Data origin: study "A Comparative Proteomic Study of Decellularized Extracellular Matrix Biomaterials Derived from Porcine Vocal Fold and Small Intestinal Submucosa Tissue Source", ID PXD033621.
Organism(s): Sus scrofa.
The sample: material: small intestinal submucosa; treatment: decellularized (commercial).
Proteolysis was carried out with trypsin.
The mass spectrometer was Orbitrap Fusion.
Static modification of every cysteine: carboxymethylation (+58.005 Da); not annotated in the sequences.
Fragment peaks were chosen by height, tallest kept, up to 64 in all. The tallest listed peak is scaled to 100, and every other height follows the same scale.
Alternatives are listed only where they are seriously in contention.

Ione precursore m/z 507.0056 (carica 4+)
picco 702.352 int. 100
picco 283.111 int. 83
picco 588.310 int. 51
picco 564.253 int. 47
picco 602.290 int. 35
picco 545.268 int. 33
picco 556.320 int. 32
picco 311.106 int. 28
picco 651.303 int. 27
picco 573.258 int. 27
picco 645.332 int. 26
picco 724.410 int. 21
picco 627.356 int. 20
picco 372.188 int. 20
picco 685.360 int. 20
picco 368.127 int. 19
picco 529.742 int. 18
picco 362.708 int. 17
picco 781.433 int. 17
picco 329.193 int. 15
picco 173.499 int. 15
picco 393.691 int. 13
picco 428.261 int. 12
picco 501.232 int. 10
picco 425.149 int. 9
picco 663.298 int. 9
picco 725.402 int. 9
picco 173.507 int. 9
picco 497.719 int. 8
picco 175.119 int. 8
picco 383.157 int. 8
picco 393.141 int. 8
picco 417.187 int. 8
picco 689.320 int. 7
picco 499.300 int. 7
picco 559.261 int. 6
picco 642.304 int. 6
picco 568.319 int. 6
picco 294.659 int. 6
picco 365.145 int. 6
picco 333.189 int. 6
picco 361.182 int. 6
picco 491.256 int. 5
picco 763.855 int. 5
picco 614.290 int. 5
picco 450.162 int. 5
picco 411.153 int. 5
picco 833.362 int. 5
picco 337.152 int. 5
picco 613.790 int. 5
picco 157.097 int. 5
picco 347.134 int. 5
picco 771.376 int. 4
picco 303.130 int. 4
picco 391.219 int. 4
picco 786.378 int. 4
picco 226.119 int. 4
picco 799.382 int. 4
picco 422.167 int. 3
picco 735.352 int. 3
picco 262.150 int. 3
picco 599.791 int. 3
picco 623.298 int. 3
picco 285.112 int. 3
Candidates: {"(fo)-HGNRGEPGPAGSVGPAGAVGPR": "low"}
Precursor neutral mass: 2023.993 Da
Fragment assignments:
picco 702.352 int. 100 <unassigned>
picco 283.111 int. 83 <unassigned>
picco 588.310 int. 51 <y14-NH3^2>
picco 564.253 int. 47 <b12-H2O^2>
picco 602.290 int. 35 <unassigned>
picco 545.268 int. 33 <unassigned>
picco 556.320 int. 32 <y6>
picco 311.106 int. 28 <unassigned>
picco 651.303 int. 27 <b14^2>
picco 573.258 int. 27 <b12^2>
picco 645.332 int. 26 <unassigned>
picco 724.410 int. 21 <y8>
picco 627.356 int. 20 <y7>
picco 372.188 int. 20 <unassigned>
picco 685.360 int. 20 <unassigned>
picco 368.127 int. 19 <unassigned>
picco 529.742 int. 18 <b11^2>
picco 362.708 int. 17 <y8^2>
picco 781.433 int. 17 <y9>
picco 329.193 int. 15 <y3>
picco 173.499 int. 15 <unassigned>
picco 393.691 int. 13 <unassigned>
picco 428.261 int. 12 <y4>
picco 501.232 int. 10 <b10^2>
picco 425.149 int. 9 <unassigned>
picco 663.298 int. 9 <unassigned>
picco 725.402 int. 9 <unassigned>
picco 173.507 int. 9 <unassigned>
picco 497.719 int. 8 <unassigned>
picco 175.119 int. 8 <y1>
picco 383.157 int. 8 <unassigned>
picco 393.141 int. 8 <unassigned>
picco 417.187 int. 8 <b8^2>
picco 689.320 int. 7 <unassigned>
picco 499.300 int. 7 <y5>
picco 559.261 int. 6 <unassigned>
picco 642.304 int. 6 <b14-H2O^2>
picco 568.319 int. 6 <unassigned>
picco 294.659 int. 6 <unassigned>
picco 365.145 int. 6 <unassigned>
picco 333.189 int. 6 <unassigned>
picco 361.182 int. 6 <unassigned>
picco 491.256 int. 5 <unassigned>
picco 763.855 int. 5 <b17^2>
picco 614.290 int. 5 <b13-H2O^2+i>
picco 450.162 int. 5 <unassigned>
picco 411.153 int. 5 <unassigned>
picco 833.362 int. 5 <b8>
picco 337.152 int. 5 <unassigned>
picco 613.790 int. 5 <b13-H2O^2>
picco 157.097 int. 5 <unassigned>
picco 347.134 int. 5 <unassigned>
picco 771.376 int. 4 <unassigned>
picco 303.130 int. 4 <unassigned>
picco 391.219 int. 4 <y9^2>
picco 786.378 int. 4 <unassigned>
picco 226.119 int. 4 <internal GPA>
picco 799.382 int. 4 <b18^2>
picco 422.167 int. 3 <unassigned>
picco 735.352 int. 3 <b16^2>
picco 262.150 int. 3 <unassigned>
picco 599.791 int. 3 <unassigned>
picco 623.298 int. 3 <unassigned>
picco 285.112 int. 3 <unassigned>